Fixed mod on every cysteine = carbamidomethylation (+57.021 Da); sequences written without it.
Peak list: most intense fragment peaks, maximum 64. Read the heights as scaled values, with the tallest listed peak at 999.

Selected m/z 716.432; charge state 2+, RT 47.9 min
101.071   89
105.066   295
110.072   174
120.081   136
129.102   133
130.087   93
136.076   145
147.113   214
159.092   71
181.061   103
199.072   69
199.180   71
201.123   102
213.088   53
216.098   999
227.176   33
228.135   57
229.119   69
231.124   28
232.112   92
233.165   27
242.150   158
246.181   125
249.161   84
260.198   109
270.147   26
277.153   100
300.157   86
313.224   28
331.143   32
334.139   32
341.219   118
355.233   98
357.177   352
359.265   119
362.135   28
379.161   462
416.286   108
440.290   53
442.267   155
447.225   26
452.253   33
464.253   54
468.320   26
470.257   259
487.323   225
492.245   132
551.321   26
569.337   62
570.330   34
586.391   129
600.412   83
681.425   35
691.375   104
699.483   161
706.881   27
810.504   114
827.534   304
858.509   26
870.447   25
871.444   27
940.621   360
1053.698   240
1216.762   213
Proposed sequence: SQYLLQLVQVLK
Confidence in the match: 50%
Close rivals: SQYLIQLVQVLK (confidence 50%)
I/L variants: identical fragment masses.
Identified fragments under the best match: 216.098 [b2] | 379.161 [b3] | 940.621 [y8] | 827.534 [y7] | 1053.698 [y9] | 487.323 [y4] | 147.113 [y1] | 1216.762 [y10] | 699.483 [y6] | 242.150 [internal-LQ] | 136.076 [imm. Y] | 129.102 [y1-H2O] | 492.245 [b4] | 586.391 [y5] | 359.265 [y3] | 341.219 [internal-QLV] | 810.504 [y7-NH3] | 260.198 [y2] | 277.153 [internal-YL] | 355.233 [internal-LLQ] | 130.087 [y1-NH3] | 101.071 [imm. Q] | 249.161 [internal-YL-CO] | 199.180 [internal-LL-CO] | 199.072 [b2-NH3] | 228.135 [internal-VQ] | 464.253 [a4] | 440.290 [internal-LVQV] | 227.176 [internal-LL] | 362.135 [b3-NH3] | 468.320 [internal-LLQL]

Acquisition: Material from Homo sapiens was analysed. Experimental condition: run type: fraction series; strain: Hep3B; material: cells; health: hepatocellular carcinoma; method: Q Exactive, data-dependent LC-MS/MS; fraction: fraction 20. Fragmented using HCD.